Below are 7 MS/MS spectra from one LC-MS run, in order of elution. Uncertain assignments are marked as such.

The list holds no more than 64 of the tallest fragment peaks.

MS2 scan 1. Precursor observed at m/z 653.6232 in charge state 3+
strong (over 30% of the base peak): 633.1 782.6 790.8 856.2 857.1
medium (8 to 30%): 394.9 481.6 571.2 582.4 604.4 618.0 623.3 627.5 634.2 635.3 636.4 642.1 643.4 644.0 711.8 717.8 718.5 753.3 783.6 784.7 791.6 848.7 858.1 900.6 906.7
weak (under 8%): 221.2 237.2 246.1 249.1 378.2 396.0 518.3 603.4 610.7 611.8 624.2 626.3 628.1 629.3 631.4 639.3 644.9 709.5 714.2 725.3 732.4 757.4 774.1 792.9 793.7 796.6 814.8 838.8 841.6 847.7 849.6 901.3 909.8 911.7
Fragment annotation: 246.1 y2+ | 603.4 y5+ | 732.4 y6+ | 518.3 y8++ | 582.4 y9++ | 618.0 y10++ | 717.8 y12++ | 782.6 y13++ | 856.2 y14++ | 571.2 y14+++ | 906.7 y15++ | 249.1 b2+ | 725.3 b6+ | 378.2 b3-H2O+ | 790.8 b13-H2O++ | 221.2 a2+
Likeliest peptide: FTFEEAAKE(me)C(cam)ENQDAR (65%); or FTFEEAAK(me)EC(cam)ENQDAR (10%); or FTFEEAAKEC(cam)E(me)NQDAR (10%); or none of these (15%)
Too few site-determining ions to place the modification firmly.

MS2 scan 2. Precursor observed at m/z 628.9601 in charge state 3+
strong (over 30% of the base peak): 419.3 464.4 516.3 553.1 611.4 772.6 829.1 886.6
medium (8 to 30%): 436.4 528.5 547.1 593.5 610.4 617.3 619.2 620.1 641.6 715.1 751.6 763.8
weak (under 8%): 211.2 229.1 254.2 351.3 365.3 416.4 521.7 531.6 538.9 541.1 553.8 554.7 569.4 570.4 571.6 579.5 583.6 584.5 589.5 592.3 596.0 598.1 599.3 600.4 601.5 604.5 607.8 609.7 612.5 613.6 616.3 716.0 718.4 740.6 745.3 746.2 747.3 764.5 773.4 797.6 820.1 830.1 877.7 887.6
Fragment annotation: 416.4 y3+ | 641.6 y11++ | 715.1 y12++ | 772.6 y13++ | 829.1 y14++ | 553.1 y14+++ | 886.6 y15++ | 229.1 b2+ | 547.1 y14-H2O+++ | 211.2 b2-H2O+ | 611.4 b11-H2O++ | 763.8 y13-H2O++ or y13-NH3++
Likeliest peptide: IDIN(deam)M(ox)SGFNETDDLKR (60%); or IDINM(ox)SGFN(deam)ETDDLKR (30%)
Too few site-determining ions to place the modification firmly.

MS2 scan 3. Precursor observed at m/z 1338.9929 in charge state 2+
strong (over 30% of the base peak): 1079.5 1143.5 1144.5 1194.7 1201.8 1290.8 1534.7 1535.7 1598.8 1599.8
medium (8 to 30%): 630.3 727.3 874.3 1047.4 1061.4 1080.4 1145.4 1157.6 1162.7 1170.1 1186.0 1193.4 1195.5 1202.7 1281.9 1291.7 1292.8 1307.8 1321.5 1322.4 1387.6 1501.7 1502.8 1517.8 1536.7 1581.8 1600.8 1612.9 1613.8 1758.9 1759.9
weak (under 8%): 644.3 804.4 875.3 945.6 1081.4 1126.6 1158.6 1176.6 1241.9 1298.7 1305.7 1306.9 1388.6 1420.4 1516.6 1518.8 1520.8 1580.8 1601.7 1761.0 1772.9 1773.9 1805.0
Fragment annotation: -
Likeliest peptide: no reliable match

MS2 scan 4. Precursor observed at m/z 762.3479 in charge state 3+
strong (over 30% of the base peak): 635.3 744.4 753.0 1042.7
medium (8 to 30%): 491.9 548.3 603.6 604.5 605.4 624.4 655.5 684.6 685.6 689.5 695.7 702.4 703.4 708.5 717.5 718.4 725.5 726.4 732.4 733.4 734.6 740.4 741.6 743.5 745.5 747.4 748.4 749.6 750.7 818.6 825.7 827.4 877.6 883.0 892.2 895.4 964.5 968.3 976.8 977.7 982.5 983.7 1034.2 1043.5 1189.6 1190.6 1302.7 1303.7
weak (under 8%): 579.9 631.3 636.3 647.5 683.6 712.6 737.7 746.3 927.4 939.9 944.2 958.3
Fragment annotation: 548.3 y5+ | 635.3 y6+ | 748.4 y7+ | 895.4 y8+ | 982.5 y9+ | 491.9 y9++ | 734.6 y14++ | 827.4 y16++ | 892.2 y17++ | 1042.7 y20++ | 631.3 b6+ | 1189.6 b12+ | 964.5 y9-H2O+ | 636.3 y6+ M+1 | 1190.6 b12+ M+1
Likeliest peptide: SIMGLEGEDEGAISM(ox)LSDNTAK isolated at M+1 (99%)

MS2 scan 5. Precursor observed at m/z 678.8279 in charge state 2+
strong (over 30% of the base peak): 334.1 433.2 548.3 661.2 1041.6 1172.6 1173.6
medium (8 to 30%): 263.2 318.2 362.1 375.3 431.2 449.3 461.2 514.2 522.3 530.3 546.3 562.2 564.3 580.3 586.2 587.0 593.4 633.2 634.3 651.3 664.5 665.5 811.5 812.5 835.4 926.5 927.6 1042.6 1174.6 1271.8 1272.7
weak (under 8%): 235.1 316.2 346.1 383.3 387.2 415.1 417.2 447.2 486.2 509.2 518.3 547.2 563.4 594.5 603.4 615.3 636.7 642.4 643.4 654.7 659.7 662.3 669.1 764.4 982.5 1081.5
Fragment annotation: -
Likeliest peptide: not identified

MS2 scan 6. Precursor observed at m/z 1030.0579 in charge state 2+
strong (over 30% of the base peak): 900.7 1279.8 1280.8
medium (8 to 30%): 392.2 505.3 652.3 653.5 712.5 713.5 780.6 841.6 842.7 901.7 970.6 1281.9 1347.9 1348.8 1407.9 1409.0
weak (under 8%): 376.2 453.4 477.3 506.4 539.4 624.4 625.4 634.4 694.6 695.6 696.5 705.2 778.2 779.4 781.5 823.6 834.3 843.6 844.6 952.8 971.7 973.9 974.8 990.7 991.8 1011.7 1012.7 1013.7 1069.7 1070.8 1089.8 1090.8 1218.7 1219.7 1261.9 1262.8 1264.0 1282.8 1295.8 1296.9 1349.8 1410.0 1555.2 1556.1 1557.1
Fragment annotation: -
Likeliest peptide: no peptide assigned

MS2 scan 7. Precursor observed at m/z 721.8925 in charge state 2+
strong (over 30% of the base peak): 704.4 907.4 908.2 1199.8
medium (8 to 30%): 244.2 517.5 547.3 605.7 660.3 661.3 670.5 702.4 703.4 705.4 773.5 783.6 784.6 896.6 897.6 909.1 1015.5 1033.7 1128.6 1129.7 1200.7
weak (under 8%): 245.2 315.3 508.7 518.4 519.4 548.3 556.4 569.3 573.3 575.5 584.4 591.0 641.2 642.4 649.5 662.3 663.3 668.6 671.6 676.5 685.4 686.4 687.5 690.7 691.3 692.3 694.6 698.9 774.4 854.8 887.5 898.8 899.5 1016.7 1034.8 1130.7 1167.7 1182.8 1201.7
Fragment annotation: 244.2 y2+ | 315.3 y3+ | 556.4 y5+ | 670.5 y6+ | 783.6 y7+ | 896.6 y8+ | 1033.7 y9+ | 517.5 y9++ | 591.0 y10++ | 547.3 b4+ | 660.3 b5+ | 773.5 b6+ | 887.5 b7+ | 1015.5 b8+ | 1128.6 b9+ | 1199.8 b10+ | 548.3 b4+ M+1 | 661.3 b5+ M+1 | 671.6 y6+ M+1 | 774.4 b6+ M+1 | 784.6 y7+ M+1 | 897.6 y8+ M+1 | 1034.8 y9+ M+1 | 1129.7 b9+ M+1 | 1200.7 b10+ M+1
Likeliest peptide: (fo)-AYFHLLNQIAPK (70%); or none of these (30%)

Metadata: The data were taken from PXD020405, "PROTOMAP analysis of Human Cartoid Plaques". Species: Homo sapiens. Recorded for this sample: material: carotid atherosclerotic plaque tissue; clinical group: carotid atherosclerosis; method: SDS-PAGE in-gel tryptic digest, label-free LC-MS/MS; fraction: gel band 8. Proteins were cut into peptides with trypsin. Fragmentation technique: CID. Fragment masses are of low resolution, good to about 0.5 m/z.